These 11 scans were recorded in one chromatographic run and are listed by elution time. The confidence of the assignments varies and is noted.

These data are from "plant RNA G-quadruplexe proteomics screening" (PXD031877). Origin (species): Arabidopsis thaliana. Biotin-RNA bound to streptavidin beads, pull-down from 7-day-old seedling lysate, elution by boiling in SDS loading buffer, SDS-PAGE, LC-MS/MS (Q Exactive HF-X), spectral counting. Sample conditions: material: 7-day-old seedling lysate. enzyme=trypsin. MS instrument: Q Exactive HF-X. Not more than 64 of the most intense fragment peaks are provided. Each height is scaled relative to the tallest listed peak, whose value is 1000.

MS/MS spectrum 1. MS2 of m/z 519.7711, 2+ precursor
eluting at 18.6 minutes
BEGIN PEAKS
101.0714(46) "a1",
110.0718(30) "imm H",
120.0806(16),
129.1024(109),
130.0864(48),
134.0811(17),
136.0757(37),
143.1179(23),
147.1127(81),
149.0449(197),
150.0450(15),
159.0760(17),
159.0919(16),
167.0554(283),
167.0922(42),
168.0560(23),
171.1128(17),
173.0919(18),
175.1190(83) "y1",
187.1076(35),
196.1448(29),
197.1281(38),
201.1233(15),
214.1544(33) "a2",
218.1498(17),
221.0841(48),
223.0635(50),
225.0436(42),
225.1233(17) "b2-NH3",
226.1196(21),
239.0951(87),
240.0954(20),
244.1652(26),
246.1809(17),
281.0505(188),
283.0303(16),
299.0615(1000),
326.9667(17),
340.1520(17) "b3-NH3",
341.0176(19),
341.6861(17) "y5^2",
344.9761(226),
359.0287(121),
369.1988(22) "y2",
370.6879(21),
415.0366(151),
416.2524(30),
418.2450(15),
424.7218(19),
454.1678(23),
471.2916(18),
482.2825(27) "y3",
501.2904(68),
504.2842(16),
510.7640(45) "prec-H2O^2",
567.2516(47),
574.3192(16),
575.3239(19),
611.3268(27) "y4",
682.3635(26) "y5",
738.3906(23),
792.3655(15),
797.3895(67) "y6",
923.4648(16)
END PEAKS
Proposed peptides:
1. QLDAEIH[Carbamidomethyl]R: 40%
Neutral mass: 1037.528 Da

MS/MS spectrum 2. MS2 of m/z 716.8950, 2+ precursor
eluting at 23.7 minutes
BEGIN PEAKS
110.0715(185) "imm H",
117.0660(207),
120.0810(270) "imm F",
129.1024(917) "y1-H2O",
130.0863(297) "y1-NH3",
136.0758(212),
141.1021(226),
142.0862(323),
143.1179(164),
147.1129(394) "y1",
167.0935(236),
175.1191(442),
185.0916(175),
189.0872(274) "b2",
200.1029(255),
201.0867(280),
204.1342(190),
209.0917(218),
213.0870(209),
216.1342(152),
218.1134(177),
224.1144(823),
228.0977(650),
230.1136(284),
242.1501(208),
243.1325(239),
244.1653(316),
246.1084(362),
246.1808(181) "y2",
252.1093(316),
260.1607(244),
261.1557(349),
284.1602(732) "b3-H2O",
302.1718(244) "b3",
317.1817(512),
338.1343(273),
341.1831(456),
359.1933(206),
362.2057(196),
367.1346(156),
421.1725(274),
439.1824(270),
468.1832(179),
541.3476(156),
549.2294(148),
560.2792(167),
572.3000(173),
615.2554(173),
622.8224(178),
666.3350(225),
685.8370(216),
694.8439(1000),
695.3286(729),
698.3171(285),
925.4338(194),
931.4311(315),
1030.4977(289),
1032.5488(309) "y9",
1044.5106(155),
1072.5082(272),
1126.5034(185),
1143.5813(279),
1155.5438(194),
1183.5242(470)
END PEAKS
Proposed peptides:
1. STLVGHDTFTKVK: 65%
Neutral mass: 1431.775 Da

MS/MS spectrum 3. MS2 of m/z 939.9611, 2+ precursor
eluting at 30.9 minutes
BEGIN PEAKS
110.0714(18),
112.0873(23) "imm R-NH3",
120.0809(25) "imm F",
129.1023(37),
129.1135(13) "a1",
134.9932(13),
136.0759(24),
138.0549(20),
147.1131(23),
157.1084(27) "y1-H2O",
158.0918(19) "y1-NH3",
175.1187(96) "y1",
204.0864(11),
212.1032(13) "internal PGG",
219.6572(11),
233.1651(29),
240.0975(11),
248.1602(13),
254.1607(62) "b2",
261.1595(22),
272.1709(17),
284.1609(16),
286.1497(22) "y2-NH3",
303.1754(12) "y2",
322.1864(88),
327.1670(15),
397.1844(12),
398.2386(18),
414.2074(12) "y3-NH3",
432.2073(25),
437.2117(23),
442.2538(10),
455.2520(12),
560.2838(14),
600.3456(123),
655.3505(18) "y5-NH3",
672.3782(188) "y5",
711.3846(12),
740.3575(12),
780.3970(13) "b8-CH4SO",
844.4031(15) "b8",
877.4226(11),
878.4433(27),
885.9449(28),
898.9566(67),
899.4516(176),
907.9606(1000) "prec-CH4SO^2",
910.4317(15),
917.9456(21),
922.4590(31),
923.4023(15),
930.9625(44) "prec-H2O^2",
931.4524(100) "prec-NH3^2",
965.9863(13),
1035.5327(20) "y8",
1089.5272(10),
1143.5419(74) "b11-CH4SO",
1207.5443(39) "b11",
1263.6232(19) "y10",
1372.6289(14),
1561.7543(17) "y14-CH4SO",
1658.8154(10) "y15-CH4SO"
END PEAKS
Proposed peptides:
1. RPGGM[Oxidation]TVETFDQLQQR: 85%
Mods: oxidation on M5
Theoretical neutral mass: 1877.9054 Da
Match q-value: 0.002
Neutral mass: 1877.908 Da
Peptide ends: one end was not made by the enzyme

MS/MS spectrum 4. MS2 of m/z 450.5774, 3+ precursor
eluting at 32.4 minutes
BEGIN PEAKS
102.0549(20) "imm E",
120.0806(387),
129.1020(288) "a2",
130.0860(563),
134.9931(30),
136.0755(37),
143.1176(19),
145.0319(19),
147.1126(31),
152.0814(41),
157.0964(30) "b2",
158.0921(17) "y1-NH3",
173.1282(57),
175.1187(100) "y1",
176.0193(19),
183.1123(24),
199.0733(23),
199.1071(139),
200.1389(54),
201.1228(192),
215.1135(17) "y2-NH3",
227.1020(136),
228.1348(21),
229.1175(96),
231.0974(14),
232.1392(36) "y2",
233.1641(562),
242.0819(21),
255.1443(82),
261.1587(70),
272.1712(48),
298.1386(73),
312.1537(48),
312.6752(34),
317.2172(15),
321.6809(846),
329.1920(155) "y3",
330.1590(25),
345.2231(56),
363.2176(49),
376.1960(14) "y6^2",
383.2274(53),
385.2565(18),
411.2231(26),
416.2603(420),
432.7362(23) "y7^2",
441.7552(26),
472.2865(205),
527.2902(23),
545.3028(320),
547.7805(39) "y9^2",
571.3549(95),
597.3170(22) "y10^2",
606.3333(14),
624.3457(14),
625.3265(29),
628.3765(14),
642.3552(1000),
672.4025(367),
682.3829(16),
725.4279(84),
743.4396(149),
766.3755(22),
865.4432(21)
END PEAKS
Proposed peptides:
1. GVVTEIIH[Carbamidomethyl]DPGR: 35%
2. GVVTEIIHD[Carbamidomethyl]PGR: 5%
The site of the modification is ambiguous.
Neutral mass: 1348.710 Da

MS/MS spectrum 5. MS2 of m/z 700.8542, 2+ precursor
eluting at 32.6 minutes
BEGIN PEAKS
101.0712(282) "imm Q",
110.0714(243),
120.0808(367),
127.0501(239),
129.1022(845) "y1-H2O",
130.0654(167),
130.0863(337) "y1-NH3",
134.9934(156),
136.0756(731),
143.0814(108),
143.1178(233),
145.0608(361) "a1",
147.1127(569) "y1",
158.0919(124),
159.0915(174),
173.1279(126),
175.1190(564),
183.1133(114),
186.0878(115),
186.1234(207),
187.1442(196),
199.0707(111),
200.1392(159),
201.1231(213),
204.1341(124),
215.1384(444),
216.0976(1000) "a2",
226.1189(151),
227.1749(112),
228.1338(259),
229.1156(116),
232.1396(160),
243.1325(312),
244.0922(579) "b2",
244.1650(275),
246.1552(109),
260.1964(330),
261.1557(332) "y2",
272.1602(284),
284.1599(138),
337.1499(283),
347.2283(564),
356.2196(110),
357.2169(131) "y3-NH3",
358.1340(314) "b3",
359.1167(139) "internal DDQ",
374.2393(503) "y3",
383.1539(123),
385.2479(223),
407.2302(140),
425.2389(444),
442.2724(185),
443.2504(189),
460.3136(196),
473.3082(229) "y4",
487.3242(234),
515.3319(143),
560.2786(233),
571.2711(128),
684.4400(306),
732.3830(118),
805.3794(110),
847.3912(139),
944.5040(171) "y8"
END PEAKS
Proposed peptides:
1. [Carbamidomethyl]-DANVDDQIVLNK: 60%
2. D[Carbamidomethyl]ANVDDQIVLNK: 10%
The site of the modification is ambiguous.
Neutral mass: 1399.694 Da

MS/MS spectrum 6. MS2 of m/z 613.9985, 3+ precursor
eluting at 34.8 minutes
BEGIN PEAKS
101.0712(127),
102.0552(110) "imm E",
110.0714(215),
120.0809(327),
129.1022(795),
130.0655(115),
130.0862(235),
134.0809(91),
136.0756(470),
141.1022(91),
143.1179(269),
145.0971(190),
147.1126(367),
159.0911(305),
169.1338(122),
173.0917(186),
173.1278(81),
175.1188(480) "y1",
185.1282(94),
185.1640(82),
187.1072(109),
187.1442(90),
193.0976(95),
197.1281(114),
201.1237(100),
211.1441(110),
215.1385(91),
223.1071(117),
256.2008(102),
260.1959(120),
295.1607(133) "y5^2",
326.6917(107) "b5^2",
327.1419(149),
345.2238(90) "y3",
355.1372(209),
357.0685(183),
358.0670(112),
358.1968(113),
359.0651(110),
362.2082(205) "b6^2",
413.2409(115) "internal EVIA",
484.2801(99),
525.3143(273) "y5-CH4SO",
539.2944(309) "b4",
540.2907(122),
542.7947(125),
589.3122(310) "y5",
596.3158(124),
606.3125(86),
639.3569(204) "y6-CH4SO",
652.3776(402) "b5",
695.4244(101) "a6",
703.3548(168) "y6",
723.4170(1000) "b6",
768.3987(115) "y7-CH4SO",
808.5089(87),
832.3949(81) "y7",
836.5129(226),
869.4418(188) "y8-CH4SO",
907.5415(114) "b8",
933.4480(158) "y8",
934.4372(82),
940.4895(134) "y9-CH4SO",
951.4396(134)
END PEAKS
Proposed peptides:
1. [Carbamidomethyl]-RPEVIAIATENPM[Oxidation]AVR: 50%
2. RPE[Carbamidomethyl]VIAIATENPM[Oxidation]AVR: 15%
The site of the modification is ambiguous.
Neutral mass: 1838.974 Da

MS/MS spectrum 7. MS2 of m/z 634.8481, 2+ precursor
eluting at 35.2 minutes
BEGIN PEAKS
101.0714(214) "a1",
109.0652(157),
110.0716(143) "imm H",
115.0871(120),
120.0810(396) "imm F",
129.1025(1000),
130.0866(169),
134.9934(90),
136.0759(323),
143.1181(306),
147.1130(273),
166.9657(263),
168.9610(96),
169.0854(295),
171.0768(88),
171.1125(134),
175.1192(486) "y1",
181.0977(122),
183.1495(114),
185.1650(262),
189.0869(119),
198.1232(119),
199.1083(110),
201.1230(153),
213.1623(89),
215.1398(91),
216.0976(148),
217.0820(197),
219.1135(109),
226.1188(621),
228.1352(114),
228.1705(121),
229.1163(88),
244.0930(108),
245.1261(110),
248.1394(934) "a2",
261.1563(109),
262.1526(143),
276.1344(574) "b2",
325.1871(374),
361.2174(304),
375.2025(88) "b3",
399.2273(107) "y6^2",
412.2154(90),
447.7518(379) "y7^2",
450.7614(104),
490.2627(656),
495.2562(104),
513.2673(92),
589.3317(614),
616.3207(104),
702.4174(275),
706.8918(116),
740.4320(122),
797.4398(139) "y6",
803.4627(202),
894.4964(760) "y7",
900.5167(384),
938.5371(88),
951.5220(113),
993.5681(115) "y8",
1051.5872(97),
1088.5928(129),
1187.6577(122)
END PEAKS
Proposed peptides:
1. [Carbamidomethyl]-AFVPPQHFIR: 25%
Neutral mass: 1267.682 Da

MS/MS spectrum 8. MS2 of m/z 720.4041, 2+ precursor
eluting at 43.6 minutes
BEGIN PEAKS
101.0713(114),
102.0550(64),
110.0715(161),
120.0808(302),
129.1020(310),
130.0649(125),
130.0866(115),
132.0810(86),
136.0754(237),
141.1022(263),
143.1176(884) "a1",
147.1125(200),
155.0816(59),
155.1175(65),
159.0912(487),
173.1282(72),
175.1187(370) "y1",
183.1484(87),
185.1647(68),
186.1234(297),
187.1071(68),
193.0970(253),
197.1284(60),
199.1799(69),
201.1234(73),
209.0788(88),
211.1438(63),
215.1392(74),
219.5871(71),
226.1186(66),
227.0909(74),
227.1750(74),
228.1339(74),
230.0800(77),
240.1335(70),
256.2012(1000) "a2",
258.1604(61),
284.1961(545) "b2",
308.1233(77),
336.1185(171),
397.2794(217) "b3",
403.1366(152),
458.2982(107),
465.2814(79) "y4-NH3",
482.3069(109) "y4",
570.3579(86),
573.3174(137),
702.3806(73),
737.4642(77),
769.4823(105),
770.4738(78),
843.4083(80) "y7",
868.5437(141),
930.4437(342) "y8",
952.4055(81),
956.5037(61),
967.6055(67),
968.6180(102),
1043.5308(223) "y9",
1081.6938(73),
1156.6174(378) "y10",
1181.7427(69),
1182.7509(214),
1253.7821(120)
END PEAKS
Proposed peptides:
1. [Carbamidomethyl]-LILISSNC[Carbamidomethyl]PPLR: 60%
Neutral mass: 1438.794 Da

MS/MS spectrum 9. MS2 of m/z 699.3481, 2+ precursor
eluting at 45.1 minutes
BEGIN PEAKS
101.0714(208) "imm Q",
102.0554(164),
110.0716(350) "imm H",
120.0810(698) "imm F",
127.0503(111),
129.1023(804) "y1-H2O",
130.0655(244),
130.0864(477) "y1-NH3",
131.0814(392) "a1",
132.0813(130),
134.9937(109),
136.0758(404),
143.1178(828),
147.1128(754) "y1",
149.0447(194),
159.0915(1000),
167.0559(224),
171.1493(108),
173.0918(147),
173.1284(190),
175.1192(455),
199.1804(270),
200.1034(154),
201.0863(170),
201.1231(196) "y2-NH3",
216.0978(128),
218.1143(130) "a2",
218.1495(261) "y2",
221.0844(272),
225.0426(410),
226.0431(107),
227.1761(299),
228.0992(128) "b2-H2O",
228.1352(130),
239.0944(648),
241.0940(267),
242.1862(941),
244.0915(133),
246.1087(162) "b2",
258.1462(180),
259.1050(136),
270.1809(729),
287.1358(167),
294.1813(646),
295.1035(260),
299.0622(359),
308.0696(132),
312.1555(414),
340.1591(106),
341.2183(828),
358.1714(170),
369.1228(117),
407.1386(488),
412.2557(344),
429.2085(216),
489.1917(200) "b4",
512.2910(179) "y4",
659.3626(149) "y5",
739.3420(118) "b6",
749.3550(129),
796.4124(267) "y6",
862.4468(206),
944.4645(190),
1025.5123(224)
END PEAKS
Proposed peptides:
1. [Carbamidomethyl]-TSDQIHFFFAK: 65%
Neutral mass: 1396.682 Da

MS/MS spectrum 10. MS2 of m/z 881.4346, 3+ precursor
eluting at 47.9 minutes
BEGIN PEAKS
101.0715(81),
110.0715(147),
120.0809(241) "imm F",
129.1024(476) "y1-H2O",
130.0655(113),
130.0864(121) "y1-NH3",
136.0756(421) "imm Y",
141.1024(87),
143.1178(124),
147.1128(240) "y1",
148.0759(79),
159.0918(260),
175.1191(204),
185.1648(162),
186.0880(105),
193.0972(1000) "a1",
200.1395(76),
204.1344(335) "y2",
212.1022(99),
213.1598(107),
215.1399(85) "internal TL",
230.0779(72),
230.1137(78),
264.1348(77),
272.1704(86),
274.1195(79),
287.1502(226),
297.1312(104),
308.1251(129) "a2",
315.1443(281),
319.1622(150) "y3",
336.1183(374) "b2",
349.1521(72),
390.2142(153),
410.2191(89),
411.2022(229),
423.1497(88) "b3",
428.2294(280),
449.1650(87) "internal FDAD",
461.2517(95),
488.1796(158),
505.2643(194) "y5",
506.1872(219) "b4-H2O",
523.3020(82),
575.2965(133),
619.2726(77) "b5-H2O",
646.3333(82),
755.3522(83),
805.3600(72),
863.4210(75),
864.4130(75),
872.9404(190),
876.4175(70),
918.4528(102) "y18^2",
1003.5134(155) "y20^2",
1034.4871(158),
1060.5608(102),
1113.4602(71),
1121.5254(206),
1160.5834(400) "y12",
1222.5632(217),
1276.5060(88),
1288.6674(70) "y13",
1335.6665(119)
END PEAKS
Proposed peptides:
1. [Carbamidomethyl]-YDSTLGIFDADVKPSGETAISVDGK: 35%
Neutral mass: 2641.282 Da

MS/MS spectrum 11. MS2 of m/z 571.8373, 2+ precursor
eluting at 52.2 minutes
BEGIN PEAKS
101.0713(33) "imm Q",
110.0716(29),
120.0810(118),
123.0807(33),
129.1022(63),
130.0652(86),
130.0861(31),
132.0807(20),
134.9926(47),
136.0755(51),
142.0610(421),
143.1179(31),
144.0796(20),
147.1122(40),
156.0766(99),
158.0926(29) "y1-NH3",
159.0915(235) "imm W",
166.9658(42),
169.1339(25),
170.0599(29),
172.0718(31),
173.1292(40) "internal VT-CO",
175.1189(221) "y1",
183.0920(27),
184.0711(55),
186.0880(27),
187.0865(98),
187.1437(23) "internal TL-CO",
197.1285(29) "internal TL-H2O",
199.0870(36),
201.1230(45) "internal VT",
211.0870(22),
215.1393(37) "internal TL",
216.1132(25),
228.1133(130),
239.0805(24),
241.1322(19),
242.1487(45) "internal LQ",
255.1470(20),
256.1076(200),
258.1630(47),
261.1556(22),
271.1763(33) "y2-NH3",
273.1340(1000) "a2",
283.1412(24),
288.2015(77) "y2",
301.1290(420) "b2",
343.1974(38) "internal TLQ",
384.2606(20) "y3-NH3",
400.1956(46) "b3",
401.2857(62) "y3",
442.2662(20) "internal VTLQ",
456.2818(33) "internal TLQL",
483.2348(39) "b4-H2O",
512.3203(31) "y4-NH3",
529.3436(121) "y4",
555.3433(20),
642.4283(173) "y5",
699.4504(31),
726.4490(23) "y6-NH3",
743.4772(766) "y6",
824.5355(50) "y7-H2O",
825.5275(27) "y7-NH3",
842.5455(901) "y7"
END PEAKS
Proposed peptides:
1. [Carbamidomethyl]-GWVTLQLIR: 65%
Neutral mass: 1141.660 Da